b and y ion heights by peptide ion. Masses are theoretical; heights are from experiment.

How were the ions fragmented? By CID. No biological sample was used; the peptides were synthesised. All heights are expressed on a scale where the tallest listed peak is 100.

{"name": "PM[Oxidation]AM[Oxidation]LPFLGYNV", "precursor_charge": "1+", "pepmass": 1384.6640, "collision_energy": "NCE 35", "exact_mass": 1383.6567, "data": [[463.168, 6, "b4"], [565.298, 2, "y5"], [576.252, 19, "b5"], [673.305, 3, "b6"], [809.419, 100, "y7"], [820.373, 16, "b7"], [922.503, 21, "y8"], [933.457, 48, "b8"], [990.479, 16, "b9"], [1069.539, 3, "y9"], [1140.576, 17, "y10"], [1153.542, 55, "b10"], [1267.585, 39, "b11"]]}

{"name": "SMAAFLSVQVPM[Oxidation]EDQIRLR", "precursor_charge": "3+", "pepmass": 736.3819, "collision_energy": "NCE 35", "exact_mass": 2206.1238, "data": [[219.080, 3, "b2"], [290.117, 8, "b3"], [343.227, 5, "y5^2"], [361.154, 6, "b4"], [400.741, 1, "y6^2"], [444.304, 1, "y3"], [508.222, 7, "b5"], [538.779, 4, "y8^2"], [557.388, 2, "y4"], [587.306, 40, "y9^2"], [621.307, 12, "b6"], [636.840, 23, "y10^2"], [685.447, 4, "y5"], [700.869, 28, "y11^2"], [708.339, 21, "b7"], [750.404, 36, "y12^2"], [793.920, 100, "y13^2"], [807.407, 6, "b8"], [850.462, 78, "y14^2"], [923.996, 70, "y15^2"], [929.516, 2, "y7"], [935.466, 5, "b9"], [959.514, 32, "y16^2"], [960.471, 14, "b17^2"], [995.033, 61, "y17^2"], [1017.013, 4, "b18^2"], [1034.534, 6, "b10"], [1060.553, 2, "y18^2"], [1131.587, 1, "b11"]]}

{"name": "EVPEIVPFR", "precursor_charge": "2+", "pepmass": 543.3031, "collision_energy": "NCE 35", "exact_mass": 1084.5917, "data": [[229.118, 2, "b2"], [419.240, 15, "y3"], [429.248, 100, "y7^2"], [518.309, 7, "y4"], [568.298, 1, "b5"], [631.393, 2, "y5"], [667.366, 2, "b6"], [857.488, 6, "y7"]]}